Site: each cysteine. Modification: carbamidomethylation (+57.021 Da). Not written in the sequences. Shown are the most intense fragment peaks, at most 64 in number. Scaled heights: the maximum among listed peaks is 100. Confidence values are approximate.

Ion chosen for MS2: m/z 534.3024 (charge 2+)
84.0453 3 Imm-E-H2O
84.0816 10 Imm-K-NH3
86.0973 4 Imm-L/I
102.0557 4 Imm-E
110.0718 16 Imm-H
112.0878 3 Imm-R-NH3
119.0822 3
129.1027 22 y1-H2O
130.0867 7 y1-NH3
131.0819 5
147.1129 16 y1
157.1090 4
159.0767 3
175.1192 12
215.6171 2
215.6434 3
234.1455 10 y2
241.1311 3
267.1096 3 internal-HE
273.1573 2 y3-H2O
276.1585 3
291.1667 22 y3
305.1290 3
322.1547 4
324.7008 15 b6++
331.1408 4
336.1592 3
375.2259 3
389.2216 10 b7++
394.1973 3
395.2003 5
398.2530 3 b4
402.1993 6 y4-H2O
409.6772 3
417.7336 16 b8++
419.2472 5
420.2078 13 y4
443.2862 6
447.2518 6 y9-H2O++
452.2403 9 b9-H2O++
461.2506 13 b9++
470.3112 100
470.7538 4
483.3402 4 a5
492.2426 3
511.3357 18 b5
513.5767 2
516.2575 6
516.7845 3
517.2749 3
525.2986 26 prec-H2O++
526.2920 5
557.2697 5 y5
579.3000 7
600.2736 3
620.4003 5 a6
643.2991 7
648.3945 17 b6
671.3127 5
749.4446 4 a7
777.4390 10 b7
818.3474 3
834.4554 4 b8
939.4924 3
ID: RAVALHEGSK
Match confidence: high
Mods: none | Molecular formula: C45H78N16O14 | Precursor mass error: +1.8 ppm | Matched intensity: 57% | Observed mass: 1066.590 Da | Residues the ladder does not order: R1-A4

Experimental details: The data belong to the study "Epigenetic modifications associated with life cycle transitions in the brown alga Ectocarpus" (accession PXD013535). The sample is from Ectocarpus siliculosus. Experimental condition: strain: Ec32; material: histones from isolated nuclei; extract: acid-extracted histones, SDS-PAGE gel band, protease digest. Peptides were produced with trypsin as the protease. Note that the data were acquired on Q Exactive HF-X with HCD fragmentation.